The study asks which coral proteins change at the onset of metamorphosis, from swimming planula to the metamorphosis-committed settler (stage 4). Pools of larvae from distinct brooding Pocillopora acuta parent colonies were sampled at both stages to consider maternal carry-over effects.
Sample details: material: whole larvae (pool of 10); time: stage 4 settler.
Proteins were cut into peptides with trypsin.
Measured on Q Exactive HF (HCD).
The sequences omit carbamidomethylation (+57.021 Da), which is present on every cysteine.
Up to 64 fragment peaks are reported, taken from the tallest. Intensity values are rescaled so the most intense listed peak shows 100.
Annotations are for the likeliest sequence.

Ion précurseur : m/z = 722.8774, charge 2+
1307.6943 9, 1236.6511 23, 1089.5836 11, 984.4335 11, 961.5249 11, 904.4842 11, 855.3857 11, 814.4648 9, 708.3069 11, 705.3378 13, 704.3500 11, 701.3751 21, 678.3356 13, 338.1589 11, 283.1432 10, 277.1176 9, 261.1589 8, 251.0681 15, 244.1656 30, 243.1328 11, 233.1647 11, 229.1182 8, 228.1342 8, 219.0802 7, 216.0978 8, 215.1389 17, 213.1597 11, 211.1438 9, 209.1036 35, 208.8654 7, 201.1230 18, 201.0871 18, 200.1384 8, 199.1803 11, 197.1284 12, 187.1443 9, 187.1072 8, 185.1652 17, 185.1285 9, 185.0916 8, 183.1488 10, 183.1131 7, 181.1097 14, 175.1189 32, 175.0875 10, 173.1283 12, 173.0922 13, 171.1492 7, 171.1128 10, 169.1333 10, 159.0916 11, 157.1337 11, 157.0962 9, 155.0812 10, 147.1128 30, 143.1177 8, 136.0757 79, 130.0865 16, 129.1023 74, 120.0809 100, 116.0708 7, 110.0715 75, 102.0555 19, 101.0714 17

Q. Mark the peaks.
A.
ion	m/z
y1 +R	175.1189
y7	701.3751
y8 +I	814.4648
y9 +F	961.5249
y10 +Q	1089.5836
y11 +F	1236.6511
y12 +A	1307.6943
b2 +HA	209.1036
b3-H2O	338.1589
a2	181.1097
imm. Q	101.0714
imm. H	110.0715
imm. F	120.0809

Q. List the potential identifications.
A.
1) HAFQFIPFGAGPR, 0.99